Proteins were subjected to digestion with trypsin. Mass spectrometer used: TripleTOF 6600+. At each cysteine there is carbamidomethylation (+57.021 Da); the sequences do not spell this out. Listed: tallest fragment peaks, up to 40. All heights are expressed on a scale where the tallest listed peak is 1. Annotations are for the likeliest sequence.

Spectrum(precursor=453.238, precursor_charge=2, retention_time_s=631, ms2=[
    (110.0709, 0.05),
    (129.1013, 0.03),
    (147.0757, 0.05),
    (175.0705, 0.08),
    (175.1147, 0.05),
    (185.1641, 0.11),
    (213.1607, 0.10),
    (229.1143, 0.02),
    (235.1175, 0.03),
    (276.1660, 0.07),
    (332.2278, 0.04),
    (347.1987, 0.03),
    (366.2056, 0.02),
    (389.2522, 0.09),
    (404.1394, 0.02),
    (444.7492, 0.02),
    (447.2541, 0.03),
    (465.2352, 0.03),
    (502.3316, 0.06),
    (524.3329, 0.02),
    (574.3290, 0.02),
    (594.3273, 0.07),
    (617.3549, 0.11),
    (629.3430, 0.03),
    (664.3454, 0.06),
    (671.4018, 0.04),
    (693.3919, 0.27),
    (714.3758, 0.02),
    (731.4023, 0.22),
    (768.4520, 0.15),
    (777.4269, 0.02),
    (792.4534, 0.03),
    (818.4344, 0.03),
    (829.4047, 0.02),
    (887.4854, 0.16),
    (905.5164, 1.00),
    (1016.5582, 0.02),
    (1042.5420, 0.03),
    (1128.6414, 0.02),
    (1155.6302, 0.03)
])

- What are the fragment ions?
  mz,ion
276.1660,y2 +TR
389.2522,y3 +L
502.3316,y4 +L
617.3549,y5 +D
731.4023,y6 +N
366.2056,y6 2+
818.4344,y7 +S
175.0705,b2 +SS
404.1394,b4 +ND
714.3758,y6-NH3
147.0757,a2

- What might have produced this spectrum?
  SSNDLLTR [almost certain, 99%]

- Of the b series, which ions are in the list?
  b2 and b4.

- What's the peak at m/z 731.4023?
  m/z 731.4023 is due to y6, that is, the last 6 residues (NDLLTR), charge 1+.